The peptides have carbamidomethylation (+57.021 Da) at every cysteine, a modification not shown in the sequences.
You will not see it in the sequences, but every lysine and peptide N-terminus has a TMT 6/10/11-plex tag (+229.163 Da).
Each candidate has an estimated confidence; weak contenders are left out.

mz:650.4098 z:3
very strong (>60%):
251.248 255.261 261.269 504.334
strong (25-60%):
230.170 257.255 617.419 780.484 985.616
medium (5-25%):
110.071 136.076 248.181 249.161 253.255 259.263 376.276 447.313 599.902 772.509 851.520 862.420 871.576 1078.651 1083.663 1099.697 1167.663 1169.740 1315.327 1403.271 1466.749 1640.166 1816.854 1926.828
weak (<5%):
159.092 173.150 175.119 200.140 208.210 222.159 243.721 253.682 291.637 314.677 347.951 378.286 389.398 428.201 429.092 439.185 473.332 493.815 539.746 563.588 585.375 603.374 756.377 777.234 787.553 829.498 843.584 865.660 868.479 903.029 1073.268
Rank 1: KANVNLAYLGAK
Probability: 90%
Modified residues: only the fixed ones
Elemental formula: C81[13C]12H156N19[15N]3O22
Precursor mass error: -0.1 ppm
Cleavages seen: 9 of 11
Fragment assignments:
Imm-Y	136.076
intact tag	230.170
y1	376.276
y2	447.313
y3	504.334
b7 2+	585.375
y4	617.419
b3	772.509
y5	780.484
a4	843.584
y6	851.520
b4	871.576
b5	985.616
y8	1078.651
b7	1169.740

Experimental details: The sample was sourced from Mytilus galloprovincialis. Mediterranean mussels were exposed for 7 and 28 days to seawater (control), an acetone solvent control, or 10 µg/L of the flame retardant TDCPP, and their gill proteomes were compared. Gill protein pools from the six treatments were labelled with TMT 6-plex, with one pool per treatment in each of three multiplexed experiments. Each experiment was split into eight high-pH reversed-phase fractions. Sample conditions: run type: fraction series; material: gills; mixed conditions: control, solvent control (acetone) and TDCPP 10 µg/L at 7 and 28 days; extract: high pH reversed-phase peptide fraction; fraction: fraction 8. Protein cleavage by trypsin. Tandem mass spectra were obtained on LTQ Orbitrap Elite.